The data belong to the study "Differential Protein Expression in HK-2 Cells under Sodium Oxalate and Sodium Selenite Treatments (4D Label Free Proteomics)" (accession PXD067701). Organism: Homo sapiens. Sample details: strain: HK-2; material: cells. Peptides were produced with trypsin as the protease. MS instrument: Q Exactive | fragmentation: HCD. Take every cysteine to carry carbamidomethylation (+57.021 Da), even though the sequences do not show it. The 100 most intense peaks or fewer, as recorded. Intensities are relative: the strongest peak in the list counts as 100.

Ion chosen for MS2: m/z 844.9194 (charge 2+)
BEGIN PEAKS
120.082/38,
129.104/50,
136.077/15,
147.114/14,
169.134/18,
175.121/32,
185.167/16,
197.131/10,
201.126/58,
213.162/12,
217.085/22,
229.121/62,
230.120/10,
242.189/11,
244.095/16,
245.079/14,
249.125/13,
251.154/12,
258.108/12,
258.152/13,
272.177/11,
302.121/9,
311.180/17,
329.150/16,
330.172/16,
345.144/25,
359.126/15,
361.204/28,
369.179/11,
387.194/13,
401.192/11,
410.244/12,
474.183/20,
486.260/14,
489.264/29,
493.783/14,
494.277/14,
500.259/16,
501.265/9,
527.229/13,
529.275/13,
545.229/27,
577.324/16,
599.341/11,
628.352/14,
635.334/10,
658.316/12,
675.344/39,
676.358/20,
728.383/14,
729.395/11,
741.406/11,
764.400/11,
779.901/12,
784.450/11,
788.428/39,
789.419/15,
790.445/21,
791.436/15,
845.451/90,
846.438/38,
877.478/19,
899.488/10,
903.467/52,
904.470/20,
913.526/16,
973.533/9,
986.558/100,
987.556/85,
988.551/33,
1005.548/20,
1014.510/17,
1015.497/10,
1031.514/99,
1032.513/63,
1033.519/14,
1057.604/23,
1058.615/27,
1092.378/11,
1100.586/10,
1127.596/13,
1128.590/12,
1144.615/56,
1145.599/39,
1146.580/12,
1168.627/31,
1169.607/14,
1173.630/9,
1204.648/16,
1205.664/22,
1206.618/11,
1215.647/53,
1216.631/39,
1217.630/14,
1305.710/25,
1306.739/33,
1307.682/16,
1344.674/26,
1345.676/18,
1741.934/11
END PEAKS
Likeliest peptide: TDQEAIQDLWQWR (0.99)
Modifications: none | Monoisotopic mass: 1687.7954 Da | Precursor error: +17.1 ppm | Cleavages seen: 11 of 12 | From protein: Nucleophosmin (NPM1, P06748) | Specificity: one end was not made by the enzyme | Order not shown by the fragments: T1-D2
Matched peaks: 175.12 y1, 217.09 b2, 329.15 int(QEA), 345.14 b3, 361.20 y2, 474.18 b4, 489.26 y3, 545.23 b5, 658.32 b6, 675.34 y4, 788.43 y5, 903.47 y6, 904.47 y6 isotope, 1014.51 y7-NH3, 1031.51 y7, 1032.51 y7 isotope, 1033.52 y7 2nd isotope, 1127.60 y8-NH3, 1128.59 y8-NH3 isotope, 1144.62 y8, 1215.65 y9, 1344.67 y10, 1345.68 y10 isotope